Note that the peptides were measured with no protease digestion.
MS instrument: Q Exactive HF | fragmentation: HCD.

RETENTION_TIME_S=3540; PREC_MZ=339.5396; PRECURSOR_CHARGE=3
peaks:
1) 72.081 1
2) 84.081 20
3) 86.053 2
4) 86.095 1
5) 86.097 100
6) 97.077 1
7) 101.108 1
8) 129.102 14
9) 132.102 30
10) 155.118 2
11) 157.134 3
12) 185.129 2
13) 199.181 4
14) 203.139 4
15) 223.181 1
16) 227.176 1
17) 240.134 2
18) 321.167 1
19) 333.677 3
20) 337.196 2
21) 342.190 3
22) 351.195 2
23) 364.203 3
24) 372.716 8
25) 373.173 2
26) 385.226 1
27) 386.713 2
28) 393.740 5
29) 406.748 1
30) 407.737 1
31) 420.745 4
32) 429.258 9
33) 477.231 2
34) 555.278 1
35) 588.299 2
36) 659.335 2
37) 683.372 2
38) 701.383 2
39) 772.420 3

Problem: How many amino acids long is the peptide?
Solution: A total of 9 residues.

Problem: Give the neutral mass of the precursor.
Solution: With 1.00728 as the proton mass, (m/z − 1.00728) × 3 = 1015.597 Da.

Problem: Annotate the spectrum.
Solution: {"86.10": "Imm-L/I", "132.10": "y1", "84.08": "Imm-K-17", "199.18": "internal LI-28", "203.14": "y2", "342.19": "b6-18^2", "588.30": "b5", "240.13": "b2-18", "373.17": "b3", "185.13": "y2-18", "701.38": "b6", "351.20": "b6^2", "683.37": "b6-18", "101.11": "a1", "407.74": "b7^2", "227.18": "internal LI"}

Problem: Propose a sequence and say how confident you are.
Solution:
1. KEDSKLIAL (very strong)

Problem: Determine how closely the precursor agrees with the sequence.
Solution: The deviation from the calculated m/z of 339.5377 is +5.5 ppm.

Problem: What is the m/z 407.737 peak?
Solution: The m/z 407.737 peak is b7^2, meaning the first 7 residues (KEDSKLI), charge 2+.

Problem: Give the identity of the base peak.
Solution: m/z 86.097 is Imm-L/I: the immonium ion of leucine or isoleucine.

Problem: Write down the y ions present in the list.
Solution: y1 and y2.